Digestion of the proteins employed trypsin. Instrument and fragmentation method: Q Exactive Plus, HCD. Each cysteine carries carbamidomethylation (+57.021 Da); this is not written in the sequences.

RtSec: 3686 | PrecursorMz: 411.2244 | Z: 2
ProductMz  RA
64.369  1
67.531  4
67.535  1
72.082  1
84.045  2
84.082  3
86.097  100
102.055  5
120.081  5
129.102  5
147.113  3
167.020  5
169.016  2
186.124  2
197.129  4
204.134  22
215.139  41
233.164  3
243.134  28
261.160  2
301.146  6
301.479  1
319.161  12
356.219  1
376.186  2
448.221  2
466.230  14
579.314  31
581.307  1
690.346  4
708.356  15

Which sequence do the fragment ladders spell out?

A precursor at m/z 411.2244 with charge 2+ means a neutral mass of 820.434 Da.

For the y series, read from the C-terminus and start from water plus a proton (19.018):
y1 147.113: +128.095 = K
y2 204.134: +57.021 = G
y3 319.161: +115.027 = D
y4 466.230: +147.069 = F
y5 579.314: +113.084 = L/I
y6 708.356: +129.042 = E
Whole peptide (MH+) minus the last y ion: 113.09 = L/I

b series, reading in from the N-terminus, initial value a proton (1.007):
b2 243.134: +242.127 = maybe E + L/I, or K + N; order not shown
b3 356.219: +113.085 = L/I

The peptide that matches is LEIFDGK, with a calculated mass of 820.433 Da. The masses do not tell L from I, so that choice is not read from the ladders.

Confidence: near certain
Assigned peaks:
* 84.045 = imm E-H2O
* 84.082 = imm K-NH3
* 86.097 = imm L/I
* 102.055 = imm E
* 120.081 = imm F
* 129.102 = y1-H2O
* 147.113 = y1
* 186.124 = y2-H2O
* 204.134 = y2
* 215.139 = a2
* 233.164 = int IF-CO
* 243.134 = b2
* 261.160 = int IF
* 319.161 = y3
* 356.219 = b3
* 376.186 = int IFD
* 448.221 = y4-H2O
* 466.230 = y4
* 579.314 = y5
* 690.346 = y6-H2O
* 708.356 = y6